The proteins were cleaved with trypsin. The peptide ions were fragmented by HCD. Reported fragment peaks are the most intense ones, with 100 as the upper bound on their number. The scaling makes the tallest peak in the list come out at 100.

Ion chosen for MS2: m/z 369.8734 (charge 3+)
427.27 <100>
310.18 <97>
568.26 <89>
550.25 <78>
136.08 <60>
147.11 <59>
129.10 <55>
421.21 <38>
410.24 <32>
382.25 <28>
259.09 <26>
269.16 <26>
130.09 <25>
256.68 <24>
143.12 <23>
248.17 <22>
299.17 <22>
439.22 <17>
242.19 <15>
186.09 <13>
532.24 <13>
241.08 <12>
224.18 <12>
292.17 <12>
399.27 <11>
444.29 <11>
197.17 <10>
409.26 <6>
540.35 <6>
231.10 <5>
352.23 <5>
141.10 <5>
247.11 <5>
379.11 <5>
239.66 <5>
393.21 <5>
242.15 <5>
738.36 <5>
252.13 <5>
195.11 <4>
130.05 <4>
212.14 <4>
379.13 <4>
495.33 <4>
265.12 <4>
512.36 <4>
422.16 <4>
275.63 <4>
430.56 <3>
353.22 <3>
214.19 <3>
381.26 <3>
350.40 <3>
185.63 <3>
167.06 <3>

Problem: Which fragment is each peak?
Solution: 129.10 y_1-H2O; 130.09 y_1-NH3; 136.08 Y immonium; 147.11 y_1; 185.63 b_3++; 186.09 int(QG); 214.19 a_2; 224.18 b_2-H2O; 231.10 int(EE-CO); 241.08 int(EE-H2O); 242.15 int(IQ); 242.19 b_2; 259.09 int(EE); 275.63 y_4-H2O++; 292.17 y_2-H2O; 299.17 int(IQG); 310.18 y_2; 352.23 b_3-H2O; 353.22 b_3-NH3; 399.27 a_4; 409.26 b_4-H2O; 410.24 b_4-NH3; 421.21 y_3-H2O; 422.16 int(EEY); 427.27 b_4; 439.22 y_3; 512.36 a_5; 540.35 b_5; 550.25 y_4-H2O; 568.26 y_4; 738.36 y_6

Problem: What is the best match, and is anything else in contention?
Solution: {"KIQGIEEYK": "high"}

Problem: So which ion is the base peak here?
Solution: m/z 427.27 is identified as b_4, representing the first 4 residues (KIQG), charge 1+.